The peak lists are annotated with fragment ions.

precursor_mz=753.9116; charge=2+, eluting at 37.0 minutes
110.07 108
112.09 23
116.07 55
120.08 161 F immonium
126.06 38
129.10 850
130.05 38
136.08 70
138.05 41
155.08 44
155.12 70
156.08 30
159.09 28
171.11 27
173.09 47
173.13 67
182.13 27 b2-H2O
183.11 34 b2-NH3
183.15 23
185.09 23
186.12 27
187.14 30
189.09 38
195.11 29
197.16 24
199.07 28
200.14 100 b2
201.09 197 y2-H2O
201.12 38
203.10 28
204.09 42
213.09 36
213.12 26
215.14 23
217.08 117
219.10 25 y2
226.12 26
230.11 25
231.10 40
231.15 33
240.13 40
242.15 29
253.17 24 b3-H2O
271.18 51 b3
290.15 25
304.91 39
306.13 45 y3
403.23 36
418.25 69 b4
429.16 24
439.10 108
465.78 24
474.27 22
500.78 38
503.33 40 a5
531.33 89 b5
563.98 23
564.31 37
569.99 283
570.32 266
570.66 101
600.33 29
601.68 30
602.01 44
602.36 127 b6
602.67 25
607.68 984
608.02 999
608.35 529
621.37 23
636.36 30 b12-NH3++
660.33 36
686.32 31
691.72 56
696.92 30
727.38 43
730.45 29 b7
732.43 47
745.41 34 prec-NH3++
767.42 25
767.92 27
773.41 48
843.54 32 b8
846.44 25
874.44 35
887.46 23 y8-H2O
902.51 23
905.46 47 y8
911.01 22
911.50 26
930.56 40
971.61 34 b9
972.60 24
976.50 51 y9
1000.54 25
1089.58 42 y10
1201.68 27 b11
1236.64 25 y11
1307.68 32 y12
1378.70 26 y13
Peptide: KAAFLAKLQTESEA (0.99)
Modified residues: none
Chemical formula: C67H111N17O22
Intensity explained: 18%
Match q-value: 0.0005
Protein: Large ribosomal subunit protein uL18 (HERILL_LOCUS8673, A0A7R8URU5)
Protein positions: 285-298
Species: Hermetia illucens
Precursor neutral mass: 1505.809 Da

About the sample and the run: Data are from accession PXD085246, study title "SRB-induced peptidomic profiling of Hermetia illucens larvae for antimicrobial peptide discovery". This sample is of Hermetia illucens origin. Note that the peptides were measured with no protease digestion. Fragmentation: HCD; instrument: Q Exactive HF-X.